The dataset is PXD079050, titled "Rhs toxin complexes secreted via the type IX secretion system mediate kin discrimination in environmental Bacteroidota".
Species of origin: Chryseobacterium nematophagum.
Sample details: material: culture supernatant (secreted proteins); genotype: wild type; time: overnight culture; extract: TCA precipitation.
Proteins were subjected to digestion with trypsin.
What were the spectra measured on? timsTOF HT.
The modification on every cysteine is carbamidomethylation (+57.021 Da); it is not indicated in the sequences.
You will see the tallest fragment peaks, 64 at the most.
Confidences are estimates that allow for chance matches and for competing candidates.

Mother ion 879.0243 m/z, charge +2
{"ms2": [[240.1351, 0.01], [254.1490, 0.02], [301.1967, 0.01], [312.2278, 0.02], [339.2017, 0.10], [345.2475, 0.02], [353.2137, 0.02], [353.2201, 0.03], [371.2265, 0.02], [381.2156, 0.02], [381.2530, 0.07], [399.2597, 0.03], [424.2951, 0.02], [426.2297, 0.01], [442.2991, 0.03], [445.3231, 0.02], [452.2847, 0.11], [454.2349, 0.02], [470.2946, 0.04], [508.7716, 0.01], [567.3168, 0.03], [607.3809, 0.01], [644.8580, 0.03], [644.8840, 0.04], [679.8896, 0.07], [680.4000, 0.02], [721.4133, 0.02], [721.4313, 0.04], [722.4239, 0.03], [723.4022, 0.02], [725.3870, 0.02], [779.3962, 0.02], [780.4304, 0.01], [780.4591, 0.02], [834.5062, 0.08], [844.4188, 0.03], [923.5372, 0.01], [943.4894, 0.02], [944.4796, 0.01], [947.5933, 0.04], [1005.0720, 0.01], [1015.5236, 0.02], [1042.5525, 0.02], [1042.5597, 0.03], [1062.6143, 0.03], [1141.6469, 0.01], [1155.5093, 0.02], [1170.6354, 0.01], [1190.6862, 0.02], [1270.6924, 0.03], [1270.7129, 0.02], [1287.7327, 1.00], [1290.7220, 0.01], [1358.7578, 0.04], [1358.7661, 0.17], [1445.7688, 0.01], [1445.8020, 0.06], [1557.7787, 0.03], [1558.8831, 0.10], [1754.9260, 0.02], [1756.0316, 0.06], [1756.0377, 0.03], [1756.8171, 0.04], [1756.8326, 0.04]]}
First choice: VVISAPQDIINYVVVK 99%
Modifications: none
Error: +11.7 ppm
Share of listed intensity explained: 66%
Measured neutral mass: 1756.034 Da
Peaks accounted for: {"b3": 312.23, "y3": 345.25, "internal VISA": 371.23, "b4-H2O": 381.25, "b4": 399.26, "a5": 442.30, "b5-H2O": 452.28, "b5": 470.29, "internal PQDII": 567.32, "y5": 607.38, "y12^2": 679.89, "y6": 721.43, "y13^2": 723.40, "y7": 834.51, "y8": 947.59, "y9": 1062.61, "y10": 1190.69, "y11-NH3": 1270.71, "y11": 1287.73, "y12": 1358.77, "y13": 1445.80, "y14": 1558.88}